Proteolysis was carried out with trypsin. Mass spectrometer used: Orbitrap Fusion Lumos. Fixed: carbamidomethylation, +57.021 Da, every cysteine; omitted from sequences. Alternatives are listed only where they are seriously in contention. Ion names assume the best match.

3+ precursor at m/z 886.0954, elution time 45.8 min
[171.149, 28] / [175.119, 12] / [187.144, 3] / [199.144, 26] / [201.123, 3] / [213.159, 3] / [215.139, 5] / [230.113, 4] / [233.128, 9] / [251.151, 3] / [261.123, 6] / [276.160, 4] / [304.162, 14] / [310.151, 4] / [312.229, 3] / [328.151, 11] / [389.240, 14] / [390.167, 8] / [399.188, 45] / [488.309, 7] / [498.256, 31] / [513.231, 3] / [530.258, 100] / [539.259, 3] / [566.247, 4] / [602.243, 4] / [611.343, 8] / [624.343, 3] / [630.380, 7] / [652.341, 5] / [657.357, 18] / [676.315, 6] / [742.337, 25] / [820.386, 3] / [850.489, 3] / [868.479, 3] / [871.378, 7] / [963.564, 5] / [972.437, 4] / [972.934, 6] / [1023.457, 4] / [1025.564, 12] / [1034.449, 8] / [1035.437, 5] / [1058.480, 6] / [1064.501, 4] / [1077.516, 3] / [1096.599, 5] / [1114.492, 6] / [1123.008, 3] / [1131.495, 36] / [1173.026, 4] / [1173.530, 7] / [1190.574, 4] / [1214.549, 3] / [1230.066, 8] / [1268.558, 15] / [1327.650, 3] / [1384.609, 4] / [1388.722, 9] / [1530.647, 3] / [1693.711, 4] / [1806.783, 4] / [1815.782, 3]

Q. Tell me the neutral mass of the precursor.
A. 2655.264 Da, found by subtracting 1.00728 from the m/z and multiplying the difference by 3.

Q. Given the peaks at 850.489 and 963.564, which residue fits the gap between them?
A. The gap comes to 113.075. The residue that fits is leucine or isoleucine (L/I), residue mass 113.084.

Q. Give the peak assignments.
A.
ion	m/z
y(1)	175.119
y(2)	304.162
y(4)	530.258
y(6)	742.337
y(7)	871.378
y(8)	1034.449
y(9)	1131.495
y(9) 2+	566.247
y(10)	1268.558
y(12)	1530.647
y(13)	1693.711
y(14)	1806.783
y(15) 2+	972.437
y(17) 2+	1058.480
y(19) 2+	1173.026
b(2)	199.144
b(3)	312.229
b(8)	850.489
b(9)	963.564
b(12)	1388.722
y(4)-NH3	513.231
a(2)	171.149
internal LT-CO	187.144
internal VL	213.159
internal LT	215.139
internal TQ	230.113
internal PY-CO	233.128
internal HL	251.151
internal PY	261.123
internal ATH	310.151
internal PYE	390.167
internal PYEPD	602.243
y(15) 2+ isotope	972.934
y(19) 2+ isotope	1173.530

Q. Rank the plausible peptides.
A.
1. VVLTQATHLYFDHPYEPDPEER 99%

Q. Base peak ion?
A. m/z: 530.258 | Ion: y(4) | Description: the last 4 residues (PEER), charge 1+

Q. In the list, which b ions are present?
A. b2, b3, b8, b9 and b12.

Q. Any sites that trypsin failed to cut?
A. No.